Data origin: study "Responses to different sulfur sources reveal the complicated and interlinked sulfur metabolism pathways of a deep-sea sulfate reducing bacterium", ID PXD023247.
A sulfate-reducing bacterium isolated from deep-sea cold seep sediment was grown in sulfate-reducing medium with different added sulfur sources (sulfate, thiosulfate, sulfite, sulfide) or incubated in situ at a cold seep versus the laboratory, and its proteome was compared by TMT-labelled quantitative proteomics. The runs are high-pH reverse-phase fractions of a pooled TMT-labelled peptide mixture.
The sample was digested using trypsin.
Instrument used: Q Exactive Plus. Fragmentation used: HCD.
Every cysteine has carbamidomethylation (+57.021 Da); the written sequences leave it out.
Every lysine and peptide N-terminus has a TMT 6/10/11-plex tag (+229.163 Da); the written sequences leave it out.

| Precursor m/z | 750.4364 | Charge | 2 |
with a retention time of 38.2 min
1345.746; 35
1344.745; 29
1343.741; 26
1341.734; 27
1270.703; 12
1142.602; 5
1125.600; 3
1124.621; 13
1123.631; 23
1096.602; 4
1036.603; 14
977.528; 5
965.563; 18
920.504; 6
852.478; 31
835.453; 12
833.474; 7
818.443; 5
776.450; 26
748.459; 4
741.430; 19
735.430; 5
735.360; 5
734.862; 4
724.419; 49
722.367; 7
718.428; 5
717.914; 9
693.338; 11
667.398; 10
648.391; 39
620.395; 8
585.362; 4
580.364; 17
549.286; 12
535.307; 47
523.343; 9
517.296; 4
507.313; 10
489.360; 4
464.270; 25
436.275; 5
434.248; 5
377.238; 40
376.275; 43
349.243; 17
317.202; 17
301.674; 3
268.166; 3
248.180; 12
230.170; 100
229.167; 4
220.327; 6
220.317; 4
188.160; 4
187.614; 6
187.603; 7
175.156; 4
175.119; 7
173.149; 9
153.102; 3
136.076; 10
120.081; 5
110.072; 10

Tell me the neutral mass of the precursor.
Take the m/z, subtract 1.00728, multiply what remains by 2, and you get 1498.858 Da.

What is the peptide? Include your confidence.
{"FSAIQGSGFK": "99%"}

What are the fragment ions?
120.08 F immonium | 230.17 intact tag | 349.24 a1 | 376.28 y1 | 377.24 b1 | 436.28 a2 | 464.27 b2 | 507.31 a3 | 517.30 b3-H2O | 523.34 y2 | 535.31 b3 | 580.36 y3 | 620.40 a4 | 648.39 b4 | 667.40 y4 | 724.42 y5 | 741.43 p-H2O^2 | 748.46 a5 | 776.45 b5 | 833.47 b6 | 835.45 y6-NH3 | 852.48 y6 | 920.50 b7 | 965.56 y7 | 977.53 b8 | 1036.60 y8 | 1123.63 y9

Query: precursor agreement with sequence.
The m/z should be 750.4348 in theory, so the error is +2.2 ppm.